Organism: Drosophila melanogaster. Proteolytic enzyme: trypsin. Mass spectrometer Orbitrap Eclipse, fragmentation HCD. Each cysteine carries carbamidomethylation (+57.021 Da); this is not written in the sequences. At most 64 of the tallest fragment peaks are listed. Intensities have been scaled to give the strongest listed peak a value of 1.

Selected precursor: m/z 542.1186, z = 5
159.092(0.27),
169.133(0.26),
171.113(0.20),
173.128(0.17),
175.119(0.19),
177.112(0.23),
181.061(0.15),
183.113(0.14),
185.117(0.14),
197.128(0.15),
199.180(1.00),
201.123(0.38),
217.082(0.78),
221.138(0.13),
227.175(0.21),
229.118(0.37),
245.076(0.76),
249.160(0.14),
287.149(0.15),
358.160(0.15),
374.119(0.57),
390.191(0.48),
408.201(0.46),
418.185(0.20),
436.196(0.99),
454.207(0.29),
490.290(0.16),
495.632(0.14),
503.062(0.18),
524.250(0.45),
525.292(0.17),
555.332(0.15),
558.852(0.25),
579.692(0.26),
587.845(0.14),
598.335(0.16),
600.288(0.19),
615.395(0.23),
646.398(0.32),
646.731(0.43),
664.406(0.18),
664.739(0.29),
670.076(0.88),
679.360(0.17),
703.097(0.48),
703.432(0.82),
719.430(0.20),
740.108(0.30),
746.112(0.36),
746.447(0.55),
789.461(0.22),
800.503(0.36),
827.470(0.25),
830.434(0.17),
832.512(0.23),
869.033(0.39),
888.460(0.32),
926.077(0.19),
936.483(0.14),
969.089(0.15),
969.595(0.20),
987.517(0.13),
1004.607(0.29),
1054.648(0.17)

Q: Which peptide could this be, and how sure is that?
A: ILDEEVASLHLEKLGVKLTKLTEK
Confidence in the match: 99%

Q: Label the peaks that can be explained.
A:
- 199.180: a(2)
- 227.175: b(2)
- 358.160: internal LDE
- 374.119: internal DEE
- 490.290: y(4)
- 558.852: y(10)++
- 579.692: y(15)+++
- 600.288: b(5)
- 615.395: y(11)++
- 646.398: y(17)+++
- 646.731: y(17)+++ M+1
- 670.076: y(18)+++
- 703.097: y(19)+++
- 703.432: y(19)+++ M+1
- 719.430: y(6)
- 746.112: y(20)+++
- 746.447: y(20)+++ M+1
- 800.503: y(14)++
- 827.470: y(22)+++
- 832.512: y(7)
- 869.033: y(15)++
- 969.089: y(17)++
- 969.595: y(17)++ M+1
- 1004.607: y(18)++

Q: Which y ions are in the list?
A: y4, y6, y7, y10, y11, y14, y15, y17, y18, y19, y20 and y22.